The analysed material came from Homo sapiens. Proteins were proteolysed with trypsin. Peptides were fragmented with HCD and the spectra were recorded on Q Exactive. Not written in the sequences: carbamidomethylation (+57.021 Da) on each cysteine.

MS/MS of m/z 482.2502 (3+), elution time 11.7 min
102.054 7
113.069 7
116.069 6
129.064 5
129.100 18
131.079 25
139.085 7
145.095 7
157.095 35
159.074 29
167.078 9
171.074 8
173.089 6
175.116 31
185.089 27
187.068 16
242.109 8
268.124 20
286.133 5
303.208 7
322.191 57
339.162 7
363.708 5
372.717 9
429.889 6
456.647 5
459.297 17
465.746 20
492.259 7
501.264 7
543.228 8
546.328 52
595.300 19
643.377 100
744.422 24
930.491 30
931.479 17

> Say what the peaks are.
y1 175.116, y2 303.208, y4 459.297, y5 546.328, y6 643.377, y6^2+ 322.191, y7 744.422, y7^2+ 372.717, y9 930.491, y9^2+ 465.746, y10^2+ 501.264, y12^2+ 595.300, b2 159.074, y7-H2O^2+ 363.708, y10-H2O^2+ 492.259, a2 131.079, AG internal 129.064, GV-CO internal 129.100, TA-CO internal 145.095, GV internal 157.095, SP-H2O internal 167.078, TA internal 173.089, SP internal 185.089, GE internal 187.068, PSG internal 242.109, PST-H2O internal 268.124, PST internal 286.133, PSTAGE internal 543.228, imm(E) 102.054

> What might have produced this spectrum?
ASPSTAGETPSGVKR
Reliability: almost certain, 99%
Alternatives: none

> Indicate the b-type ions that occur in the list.
b2.